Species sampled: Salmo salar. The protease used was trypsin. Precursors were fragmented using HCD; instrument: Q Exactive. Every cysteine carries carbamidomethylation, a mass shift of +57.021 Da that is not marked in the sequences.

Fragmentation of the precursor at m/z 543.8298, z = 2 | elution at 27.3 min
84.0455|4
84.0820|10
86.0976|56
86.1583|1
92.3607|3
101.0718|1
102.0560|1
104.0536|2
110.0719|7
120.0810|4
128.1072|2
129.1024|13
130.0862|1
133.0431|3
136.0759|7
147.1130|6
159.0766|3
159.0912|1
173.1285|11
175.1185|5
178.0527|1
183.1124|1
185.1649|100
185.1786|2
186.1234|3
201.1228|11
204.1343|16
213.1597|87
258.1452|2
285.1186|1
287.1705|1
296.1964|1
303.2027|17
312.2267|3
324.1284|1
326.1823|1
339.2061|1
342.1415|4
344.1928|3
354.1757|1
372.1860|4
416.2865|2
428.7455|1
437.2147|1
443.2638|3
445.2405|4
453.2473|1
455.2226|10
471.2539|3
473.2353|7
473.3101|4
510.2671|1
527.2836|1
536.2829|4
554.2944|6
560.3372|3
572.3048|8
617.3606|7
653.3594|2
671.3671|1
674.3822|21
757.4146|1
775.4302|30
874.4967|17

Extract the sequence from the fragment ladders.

Converting the precursor at m/z 543.8298 (2+) to neutral mass gives 1085.645 Da.

y series, read from the C-terminus, beginning at water plus a proton (19.018):
y1 147.1130: +128.0952 = K
y2 204.1343: +57.0213 = G
y3 303.2027: +99.0684 = V
y4 416.2865: +113.0838 = L/I
y5 473.3101: +57.0236 = G
y6 560.3372: +87.0271 = S
y7 617.3606: +57.0234 = G
y8 674.3822: +57.0216 = G
y9 775.4302: +101.0480 = T
y10 874.4967: +99.0665 = V
What is left from the last y ion to MH+: 212.16 = a gap that could be L/I + V

b series, N-terminal residue first, counted from a proton (1.007):
b2 213.1597: +212.1524 = a gap that could be L/I + V
b3 312.2267: +99.0670 = V
b 671.3671: +359.1404 = a gap that this step does not resolve

Reading, N- to C-terminus: <gap 212.1524>VTGGSGLVGK (unresolved stretches are given as masses). Any L could be I.

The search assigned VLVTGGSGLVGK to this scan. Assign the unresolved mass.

- VL: calculated 212.152, observed 212.1524
Whole peptide: calculated 1085.644 Da, measured 1085.645.

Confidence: high, 99%
Assignments: [(147.1130, "y1"), (204.1343, "y2"), (303.2027, "y3"), (416.2865, "y4"), (473.3101, "y5"), (560.3372, "y6"), (617.3606, "y7"), (674.3822, "y8"), (775.4302, "y9"), (874.4967, "y10"), (213.1597, "b2"), (312.2267, "b3"), (671.3671, "b8"), (129.1024, "y1-H2O"), (130.0862, "y1-NH3"), (186.1234, "y2-H2O"), (757.4146, "y9-H2O"), (428.7455, "y10-H2O++"), (653.3594, "b8-H2O"), (185.1649, "a2"), (159.0766, "internal-TG"), (173.1285, "internal-VT-CO"), (183.1124, "internal-VT-H2O"), (201.1228, "internal-VT"), (258.1452, "internal-VTG"), (84.0820, "imm K-NH3"), (86.0976, "imm L/I")]